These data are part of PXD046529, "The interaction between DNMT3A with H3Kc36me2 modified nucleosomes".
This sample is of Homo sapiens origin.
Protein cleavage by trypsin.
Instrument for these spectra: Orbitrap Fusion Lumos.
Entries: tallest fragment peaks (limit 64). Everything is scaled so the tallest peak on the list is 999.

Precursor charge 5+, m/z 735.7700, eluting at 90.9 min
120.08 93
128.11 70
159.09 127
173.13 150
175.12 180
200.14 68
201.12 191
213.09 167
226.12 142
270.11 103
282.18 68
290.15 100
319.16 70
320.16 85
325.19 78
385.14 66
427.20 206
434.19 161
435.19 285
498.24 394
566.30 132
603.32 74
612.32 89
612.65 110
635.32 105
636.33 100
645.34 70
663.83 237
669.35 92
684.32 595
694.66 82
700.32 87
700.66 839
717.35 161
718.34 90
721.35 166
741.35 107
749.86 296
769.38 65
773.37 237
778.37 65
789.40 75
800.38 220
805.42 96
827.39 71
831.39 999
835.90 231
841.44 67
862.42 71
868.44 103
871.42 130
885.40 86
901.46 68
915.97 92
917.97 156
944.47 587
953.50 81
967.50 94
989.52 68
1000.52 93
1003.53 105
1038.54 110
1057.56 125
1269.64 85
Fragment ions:
- 120.08: F immonium
- 159.09: W immonium
- 173.13: a(2)
- 175.12: y(1)
- 201.12: b(2)
- 213.09: PD internal
- 226.12: PQ internal
- 270.11: DGP internal
- 282.18: b(3)-18
- 290.15: y(2)
- 325.19: PQV internal
- 385.14: DGPD internal
- 427.20: y(3)
- 498.24: y(4)
- 566.30: b(5)
- 603.32: b(10)^2+
- 612.32: b(15)^3+
- 612.65: b(15)^3+ M+1
- 635.32: y(10)^2+
- 645.34: b(16)^3+
- 663.83: y(11)^2+
- 684.32: y(5)
- 721.35: y(12)^2+
- 741.35: y(13)-17^2+
- 749.86: y(13)^2+
- 769.38: PDK(+57.02)LEE internal
- 778.37: b(7)
- 800.38: y(14)^2+
- 805.42: b(13)^2+
- 827.39: y(15)-17^2+
- 831.39: y(6)
- 835.90: y(15)^2+
- 871.42: y(16)^2+
- 917.97: b(15)^2+
- 944.47: y(7)
- 967.50: b(16)^2+
- 1038.54: b(18)^2+
- 1057.56: y(8)
- 1269.64: y(10)
Proposed peptides:
1) VTVEHPDK(+57.02)LEEKFPQVAATGDGPDIIFWAHDR | 0.40
2) VTVEHPDKLE(+57.02)EKFPQVAATGDGPDIIFWAHDR | 0.15
3) VTVEHPDKLEEK(+57.02)FPQVAATGDGPDIIFWAHDR | 0.10